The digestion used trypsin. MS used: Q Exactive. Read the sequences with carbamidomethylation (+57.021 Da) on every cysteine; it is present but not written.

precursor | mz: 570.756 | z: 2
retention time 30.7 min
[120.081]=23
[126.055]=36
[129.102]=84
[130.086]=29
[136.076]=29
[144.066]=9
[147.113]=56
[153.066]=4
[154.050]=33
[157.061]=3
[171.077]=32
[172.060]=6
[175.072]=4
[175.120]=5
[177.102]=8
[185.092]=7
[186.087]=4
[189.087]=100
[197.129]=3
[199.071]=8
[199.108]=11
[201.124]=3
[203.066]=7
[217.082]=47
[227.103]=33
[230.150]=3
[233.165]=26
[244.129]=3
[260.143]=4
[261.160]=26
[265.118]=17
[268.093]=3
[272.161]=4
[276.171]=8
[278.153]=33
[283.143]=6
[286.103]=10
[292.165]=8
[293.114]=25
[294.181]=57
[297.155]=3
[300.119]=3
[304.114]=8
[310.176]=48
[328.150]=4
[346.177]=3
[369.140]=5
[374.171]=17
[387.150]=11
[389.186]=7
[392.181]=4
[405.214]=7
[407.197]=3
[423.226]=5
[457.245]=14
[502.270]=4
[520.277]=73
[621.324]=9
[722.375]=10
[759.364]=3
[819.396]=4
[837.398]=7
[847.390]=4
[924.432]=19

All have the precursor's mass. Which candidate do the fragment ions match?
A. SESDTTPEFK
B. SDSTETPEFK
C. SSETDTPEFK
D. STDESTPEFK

SESDTTPEFK, option A.

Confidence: high
Fragment ions: y1+ = 147.11, y2+ = 294.18, y3+ = 423.23, y4+ = 520.28, y5+ = 621.32, y6+ = 722.38, y7+ = 837.40, y8+ = 924.43, b2+ = 217.08, b3+ = 304.11, y1-H2O+ = 129.10, y1-NH3+ = 130.09, y2-H2O+ = 276.17, y3-H2O+ = 405.21, y4-H2O+ = 502.27, y7-H2O+ = 819.40, b2-H2O+ = 199.07, b3-H2O+ = 286.10, a2+ = 189.09, int SD-CO = 175.07, int TP = 199.11, int SD = 203.07, int PE = 227.10, int TPE = 328.15, int PEF = 374.17, imm F = 120.08